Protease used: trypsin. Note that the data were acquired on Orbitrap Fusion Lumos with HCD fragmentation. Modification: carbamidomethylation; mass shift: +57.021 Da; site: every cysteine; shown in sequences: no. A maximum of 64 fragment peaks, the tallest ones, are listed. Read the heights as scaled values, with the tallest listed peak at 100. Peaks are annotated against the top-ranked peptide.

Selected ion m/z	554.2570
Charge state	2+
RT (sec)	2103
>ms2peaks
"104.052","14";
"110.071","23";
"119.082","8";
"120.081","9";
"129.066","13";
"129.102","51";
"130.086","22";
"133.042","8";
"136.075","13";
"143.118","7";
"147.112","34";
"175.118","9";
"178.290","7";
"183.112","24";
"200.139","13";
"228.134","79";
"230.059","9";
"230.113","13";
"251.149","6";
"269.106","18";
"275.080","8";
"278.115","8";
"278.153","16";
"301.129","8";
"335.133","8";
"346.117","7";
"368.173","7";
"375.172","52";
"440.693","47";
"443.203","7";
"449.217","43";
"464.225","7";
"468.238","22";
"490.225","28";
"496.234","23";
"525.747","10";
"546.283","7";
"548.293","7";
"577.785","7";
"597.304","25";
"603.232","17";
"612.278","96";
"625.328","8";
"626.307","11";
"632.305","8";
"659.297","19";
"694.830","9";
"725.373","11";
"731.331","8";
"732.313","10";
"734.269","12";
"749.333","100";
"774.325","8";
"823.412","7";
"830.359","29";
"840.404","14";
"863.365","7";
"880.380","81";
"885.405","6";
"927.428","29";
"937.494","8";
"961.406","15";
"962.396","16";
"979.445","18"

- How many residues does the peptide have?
  10 residues in total.

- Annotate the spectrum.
  104.052 immonium M | 110.071 immonium H | 129.066 b(2) | 129.102 y(1)-H2O | 130.086 y(1)-NH3 | 136.075 immonium Y | 147.112 y(1) | 200.139 a(3) | 228.134 b(3) | 269.106 internal-MH | 278.153 y(2) | 301.129 internal-HY | 335.133 internal-YGN | 368.173 internal-VMH | 375.172 y(6)(2+) | 440.693 y(7)(2+) | 449.217 y(4) | 468.238 a(5) | 490.225 y(8)(2+) | 496.234 b(5) | 525.747 y(9)(2+) | 612.278 y(5) | 659.297 b(6) | 732.313 y(6)-NH3 | 749.333 y(6) | 830.359 b(8) | 880.380 y(7) | 961.406 b(9) | 979.445 y(8)

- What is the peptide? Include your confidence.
  GAVMHYGNMK
Certainty: almost certain

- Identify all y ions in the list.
  y1, y2, y4, y5, y6, y7, y8 and y9.